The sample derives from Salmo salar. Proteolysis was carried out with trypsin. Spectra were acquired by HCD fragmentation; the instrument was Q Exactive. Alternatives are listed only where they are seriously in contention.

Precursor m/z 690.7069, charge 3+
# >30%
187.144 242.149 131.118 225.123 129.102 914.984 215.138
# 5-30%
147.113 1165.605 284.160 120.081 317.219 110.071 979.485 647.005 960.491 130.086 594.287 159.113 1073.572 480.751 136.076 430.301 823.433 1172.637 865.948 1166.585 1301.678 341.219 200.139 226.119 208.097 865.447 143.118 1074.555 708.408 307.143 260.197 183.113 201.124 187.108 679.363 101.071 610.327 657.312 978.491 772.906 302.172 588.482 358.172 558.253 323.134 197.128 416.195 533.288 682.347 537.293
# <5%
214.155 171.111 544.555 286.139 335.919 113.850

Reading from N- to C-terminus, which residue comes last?
K = lysine.

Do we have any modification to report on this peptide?
No modification to report.

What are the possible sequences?
LQVADNKEVLHDMFLGLK
How sure: 99%
Competing matches: none close

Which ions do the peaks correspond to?
242.149 → b2
225.123 → b2-NH3
129.102 → y1-H2O
914.984 → y16++
147.113 → y1
120.081 → imm F
317.219 → y3
110.071 → imm H
960.491 → y8
130.086 → y1-NH3
159.113 → y3++
1073.572 → y9
480.751 → y8++
430.301 → y4
823.433 → y7
1172.637 → y10
865.948 → y15++ 13C
1301.678 → y11
341.219 → b3
865.447 → y15++
143.118 → internal VA-CO
708.408 → y6
260.197 → y2
101.071 → imm Q
610.327 → y16+++
358.172 → internal DNK
537.293 → y9++
214.155 → a2
171.111 → internal VA
286.139 → internal VAD